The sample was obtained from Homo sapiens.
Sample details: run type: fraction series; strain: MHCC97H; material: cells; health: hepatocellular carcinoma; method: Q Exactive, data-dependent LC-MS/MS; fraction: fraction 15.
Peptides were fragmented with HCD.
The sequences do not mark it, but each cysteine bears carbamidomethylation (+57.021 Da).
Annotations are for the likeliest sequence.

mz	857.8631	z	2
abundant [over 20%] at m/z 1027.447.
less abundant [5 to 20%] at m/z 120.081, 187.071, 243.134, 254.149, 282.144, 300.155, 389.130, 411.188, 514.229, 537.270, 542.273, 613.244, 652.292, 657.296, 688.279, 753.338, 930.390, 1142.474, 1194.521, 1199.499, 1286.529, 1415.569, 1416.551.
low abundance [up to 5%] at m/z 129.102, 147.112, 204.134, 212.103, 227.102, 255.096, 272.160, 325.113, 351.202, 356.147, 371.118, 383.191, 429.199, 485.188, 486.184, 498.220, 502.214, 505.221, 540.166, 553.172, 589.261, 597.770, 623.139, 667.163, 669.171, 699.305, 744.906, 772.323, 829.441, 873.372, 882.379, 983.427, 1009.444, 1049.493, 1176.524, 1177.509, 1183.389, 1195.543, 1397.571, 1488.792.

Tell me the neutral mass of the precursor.
The calculation (m/z − 1.00728) × 2 returns 1713.712 Da.

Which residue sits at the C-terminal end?
Tyrosine, symbol Y.

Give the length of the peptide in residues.
16 residues in total.

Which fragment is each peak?
mz,ion
542.273,y4
657.296,y5
772.323,y6
873.372,y7
930.390,y8
1027.447,y9
514.229,y9++
1142.474,y10
1199.499,y11
1286.529,y12
1415.569,y13
187.071,b2
300.155,b3
429.199,b4
688.279,b7
1009.444,y9-H2O
505.221,y9-H2O++
1397.571,y13-H2O
282.144,b3-H2O
411.188,b4-H2O
498.220,b5-H2O
272.160,a3
243.134,internal IE
389.130,internal ESGD
486.184,internal PGTDD
120.081,F immonium

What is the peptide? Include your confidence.
EGIESGDPGTDDGRFY
How sure: very strong
Lower-ranked matches: -

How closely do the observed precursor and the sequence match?
Calculated m/z 857.8632 implies an error of -0.1 ppm.